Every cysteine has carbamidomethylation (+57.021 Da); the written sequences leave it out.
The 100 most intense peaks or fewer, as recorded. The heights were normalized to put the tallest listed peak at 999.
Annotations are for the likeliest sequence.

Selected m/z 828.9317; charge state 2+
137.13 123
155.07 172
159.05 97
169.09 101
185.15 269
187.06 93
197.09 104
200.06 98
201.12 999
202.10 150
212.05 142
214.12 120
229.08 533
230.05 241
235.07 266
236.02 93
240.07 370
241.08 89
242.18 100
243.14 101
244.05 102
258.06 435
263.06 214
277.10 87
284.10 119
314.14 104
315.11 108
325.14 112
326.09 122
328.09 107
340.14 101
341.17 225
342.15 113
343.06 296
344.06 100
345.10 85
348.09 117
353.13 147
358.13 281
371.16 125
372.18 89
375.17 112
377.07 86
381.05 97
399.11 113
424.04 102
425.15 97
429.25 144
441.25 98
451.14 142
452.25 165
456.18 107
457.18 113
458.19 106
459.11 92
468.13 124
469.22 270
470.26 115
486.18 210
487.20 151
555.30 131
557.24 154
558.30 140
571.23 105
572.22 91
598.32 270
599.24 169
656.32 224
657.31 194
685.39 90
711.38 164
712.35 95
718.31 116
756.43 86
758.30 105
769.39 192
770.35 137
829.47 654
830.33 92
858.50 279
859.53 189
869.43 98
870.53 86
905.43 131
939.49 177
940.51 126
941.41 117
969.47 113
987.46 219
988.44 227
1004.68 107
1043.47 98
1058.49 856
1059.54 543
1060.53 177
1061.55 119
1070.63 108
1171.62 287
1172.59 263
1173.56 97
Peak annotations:
155.07	y1
341.17	y3
469.22	y4
598.32	y5
711.38	y6
858.50	y7
987.46	y8
1058.49	y9
1171.62	y10
229.08	b2
358.13	b3
486.18	b4
599.24	b5
137.13	y1-H2O
452.25	y4-NH3
969.47	y8-H2O
340.14	b3-H2O
468.13	b4-H2O
201.12	a2
571.23	a5
470.26	y4 iso1
712.35	y6 iso1
859.53	y7 iso1
1172.59	y10 iso1
Sequence: DIEQIAEFLEQSVK(+8.01) (confidence 99%)
Mods: a heavy SILAC label on K14 | Elemental formula: C67[13C]6H117N15[15N]2O26 | Calculated mass: 1655.8498 Da | Precursor mass error: -0.6 ppm | Bond coverage: 11 of 13 | Precursor neutral mass: 1655.849 Da | Order taken from the database: D1-I2, S12-V13

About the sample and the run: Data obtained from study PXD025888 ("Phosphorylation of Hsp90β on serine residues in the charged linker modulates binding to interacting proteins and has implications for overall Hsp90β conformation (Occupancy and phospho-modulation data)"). Biological source: Homo sapiens. Mass spectrometer: Orbitrap Fusion. Fragment masses are of low resolution, good to about 0.5 m/z.